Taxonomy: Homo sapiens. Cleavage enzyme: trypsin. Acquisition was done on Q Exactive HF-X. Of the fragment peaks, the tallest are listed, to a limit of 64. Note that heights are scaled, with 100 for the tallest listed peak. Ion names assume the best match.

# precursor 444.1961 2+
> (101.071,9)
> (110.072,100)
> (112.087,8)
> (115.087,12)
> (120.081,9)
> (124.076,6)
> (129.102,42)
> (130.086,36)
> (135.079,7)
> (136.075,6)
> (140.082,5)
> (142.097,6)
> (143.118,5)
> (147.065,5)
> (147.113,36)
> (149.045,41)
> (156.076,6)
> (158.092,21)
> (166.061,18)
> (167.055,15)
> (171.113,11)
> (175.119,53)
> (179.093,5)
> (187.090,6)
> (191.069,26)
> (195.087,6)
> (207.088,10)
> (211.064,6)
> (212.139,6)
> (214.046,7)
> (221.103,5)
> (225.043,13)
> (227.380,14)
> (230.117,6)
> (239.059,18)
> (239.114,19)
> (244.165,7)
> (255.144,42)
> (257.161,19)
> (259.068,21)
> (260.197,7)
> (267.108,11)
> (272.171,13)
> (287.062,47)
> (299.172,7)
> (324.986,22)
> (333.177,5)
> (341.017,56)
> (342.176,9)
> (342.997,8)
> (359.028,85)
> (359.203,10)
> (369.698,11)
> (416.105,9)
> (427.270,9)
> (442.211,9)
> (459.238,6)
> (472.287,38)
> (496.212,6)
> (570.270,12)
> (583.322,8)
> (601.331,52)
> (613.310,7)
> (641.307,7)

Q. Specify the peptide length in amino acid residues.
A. Length: 7 residues.

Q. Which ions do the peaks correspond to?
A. 110.072 is immonium H | 175.119 is y1 | 601.331 is y5 | 287.062 is b2 | 255.144 is y2-NH3 | 472.287 is y4 | 259.068 is a2 | 158.092 is y1-NH3 | 272.171 is y2 | 369.698 is y6++ | 359.203 is y3 | 342.176 is y3-NH3 | 416.105 is b3 | 583.322 is y5-H2O | 112.087 is immonium R-NH3

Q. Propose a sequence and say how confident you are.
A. C[+45.9877]HELSPR
Conf.: high
Lower-ranked matches: none

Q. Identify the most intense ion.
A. m/z 110.072 = immonium H; the immonium ion of histidine.

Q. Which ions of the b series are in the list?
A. b2 and b3.